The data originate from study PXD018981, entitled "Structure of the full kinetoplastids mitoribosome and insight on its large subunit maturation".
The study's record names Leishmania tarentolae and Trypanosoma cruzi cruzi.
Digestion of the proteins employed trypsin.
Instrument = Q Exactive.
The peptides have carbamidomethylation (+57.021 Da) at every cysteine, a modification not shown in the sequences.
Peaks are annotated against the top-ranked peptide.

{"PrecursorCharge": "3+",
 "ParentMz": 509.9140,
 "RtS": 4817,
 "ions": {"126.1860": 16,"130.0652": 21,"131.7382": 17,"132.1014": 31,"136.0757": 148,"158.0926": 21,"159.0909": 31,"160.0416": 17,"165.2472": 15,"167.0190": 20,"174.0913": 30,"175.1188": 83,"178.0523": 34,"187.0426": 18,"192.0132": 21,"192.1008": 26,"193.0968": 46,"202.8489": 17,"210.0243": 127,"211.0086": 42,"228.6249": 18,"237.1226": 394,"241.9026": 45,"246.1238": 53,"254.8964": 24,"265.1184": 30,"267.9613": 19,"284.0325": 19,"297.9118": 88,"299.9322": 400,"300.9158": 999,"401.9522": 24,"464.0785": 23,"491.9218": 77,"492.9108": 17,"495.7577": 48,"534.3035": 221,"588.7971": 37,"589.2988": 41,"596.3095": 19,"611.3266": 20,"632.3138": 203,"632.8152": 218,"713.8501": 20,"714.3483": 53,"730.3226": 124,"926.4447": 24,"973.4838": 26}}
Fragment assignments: a2 at 237.1226 | y4 at 534.3035 | y10 2+ M+1 at 632.8152 | y10 2+ at 632.3138 | immonium Y at 136.0757 | y1 at 175.1188 | y8 2+ at 495.7577 | y9 2+ M+1 at 589.2988 | y9 2+ at 588.7971 | immonium W at 159.0909 | b2 at 265.1184 | y8-NH3 at 973.4838 | y1-NH3 at 158.0926 | y11 2+ at 713.8501
Peptide call: TYSWANRDPVYR
Chance of being right: 99%
Mods: none
Precursor error: -4.2 ppm
Bond coverage: 6 of 11
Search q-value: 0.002
Precursor neutral mass: 1526.720 Da